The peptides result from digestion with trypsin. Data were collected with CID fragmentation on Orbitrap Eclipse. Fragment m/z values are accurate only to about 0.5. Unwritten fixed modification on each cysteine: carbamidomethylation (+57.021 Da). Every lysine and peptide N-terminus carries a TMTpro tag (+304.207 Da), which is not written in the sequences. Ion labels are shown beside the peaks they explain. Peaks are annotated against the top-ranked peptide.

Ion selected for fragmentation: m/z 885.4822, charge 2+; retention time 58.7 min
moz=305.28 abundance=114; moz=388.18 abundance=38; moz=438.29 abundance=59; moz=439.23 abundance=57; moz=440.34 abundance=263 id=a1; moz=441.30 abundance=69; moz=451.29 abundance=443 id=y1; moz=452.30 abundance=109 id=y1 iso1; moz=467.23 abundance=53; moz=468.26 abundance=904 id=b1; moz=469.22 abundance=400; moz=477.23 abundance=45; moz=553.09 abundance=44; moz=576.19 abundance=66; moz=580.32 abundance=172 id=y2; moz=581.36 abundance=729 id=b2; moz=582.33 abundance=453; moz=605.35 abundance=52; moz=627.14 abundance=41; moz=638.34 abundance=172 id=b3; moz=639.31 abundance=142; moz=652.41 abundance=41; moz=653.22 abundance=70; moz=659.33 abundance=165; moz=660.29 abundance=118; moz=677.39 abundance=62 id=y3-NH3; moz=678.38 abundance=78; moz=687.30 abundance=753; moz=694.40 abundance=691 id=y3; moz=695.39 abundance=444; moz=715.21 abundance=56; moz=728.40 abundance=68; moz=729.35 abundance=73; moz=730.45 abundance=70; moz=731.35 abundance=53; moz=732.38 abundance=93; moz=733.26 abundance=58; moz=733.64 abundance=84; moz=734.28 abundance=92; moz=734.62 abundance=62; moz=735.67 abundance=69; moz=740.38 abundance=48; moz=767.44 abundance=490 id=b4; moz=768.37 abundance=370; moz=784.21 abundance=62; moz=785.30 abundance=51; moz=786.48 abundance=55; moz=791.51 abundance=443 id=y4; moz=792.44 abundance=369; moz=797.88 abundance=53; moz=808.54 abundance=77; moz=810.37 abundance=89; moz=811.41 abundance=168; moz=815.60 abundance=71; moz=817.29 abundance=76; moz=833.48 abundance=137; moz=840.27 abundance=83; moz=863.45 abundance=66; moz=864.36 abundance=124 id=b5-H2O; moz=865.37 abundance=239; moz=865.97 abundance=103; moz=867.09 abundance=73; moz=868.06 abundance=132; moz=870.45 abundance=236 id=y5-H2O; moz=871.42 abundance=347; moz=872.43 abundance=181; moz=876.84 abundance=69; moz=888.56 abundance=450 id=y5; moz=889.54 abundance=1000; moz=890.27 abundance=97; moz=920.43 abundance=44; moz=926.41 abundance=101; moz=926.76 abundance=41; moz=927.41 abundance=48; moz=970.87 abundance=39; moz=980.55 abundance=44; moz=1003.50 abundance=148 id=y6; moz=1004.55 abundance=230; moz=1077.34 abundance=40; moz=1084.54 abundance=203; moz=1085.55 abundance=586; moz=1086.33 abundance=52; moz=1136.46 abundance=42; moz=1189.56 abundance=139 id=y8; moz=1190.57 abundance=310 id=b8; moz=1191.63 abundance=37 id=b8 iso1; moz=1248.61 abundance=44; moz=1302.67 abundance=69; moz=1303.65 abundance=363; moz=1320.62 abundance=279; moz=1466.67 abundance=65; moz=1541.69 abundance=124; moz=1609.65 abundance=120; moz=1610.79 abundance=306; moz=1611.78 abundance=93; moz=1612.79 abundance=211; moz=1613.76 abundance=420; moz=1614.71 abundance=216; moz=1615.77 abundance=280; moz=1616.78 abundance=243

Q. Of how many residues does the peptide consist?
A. Residues: 10.

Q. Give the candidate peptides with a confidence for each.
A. YLGEDPPNEK
Probability: 99%

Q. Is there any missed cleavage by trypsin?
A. None.

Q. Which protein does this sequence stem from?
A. Putative oxidoreductase (KY5_6139, A0A291QI11), residues 104 to 113.